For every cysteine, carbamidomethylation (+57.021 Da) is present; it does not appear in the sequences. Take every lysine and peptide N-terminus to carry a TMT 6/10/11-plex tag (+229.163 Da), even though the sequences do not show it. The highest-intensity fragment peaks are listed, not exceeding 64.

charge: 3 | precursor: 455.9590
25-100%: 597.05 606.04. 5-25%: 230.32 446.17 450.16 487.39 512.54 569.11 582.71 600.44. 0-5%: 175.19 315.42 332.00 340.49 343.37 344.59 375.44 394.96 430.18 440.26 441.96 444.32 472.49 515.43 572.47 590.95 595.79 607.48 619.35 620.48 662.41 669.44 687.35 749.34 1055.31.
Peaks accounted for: 175.19: y1 +R, 512.54: y7²⁺, 343.37: b1 +L, 487.39: b3 +SG, 600.44: b4 +L, 687.35: b5 +S, 515.43: y2-NH3, 450.16: prec-H2O³⁺
Peptide call: LSGLSFKR
Match probability: 0.99
Elemental formula: C57[13C]8H110N14[15N]2O15 | Calculated monoisotopic mass: 1364.8546 Da | Precursor error: +0.4 ppm | Matched intensity: 18% | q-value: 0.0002 | Source protein: MARCKS-related protein (MARCKSL1, P49006) | Location: 100-107 | Taxon: Homo sapiens

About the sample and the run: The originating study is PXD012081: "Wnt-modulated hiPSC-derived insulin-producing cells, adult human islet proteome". The sample was prepared from Homo sapiens. Digested with trypsin. Fragmentation: CID; instrument: Orbitrap Fusion. Fragments were measured at unit resolution, so match them within 0.5 m/z.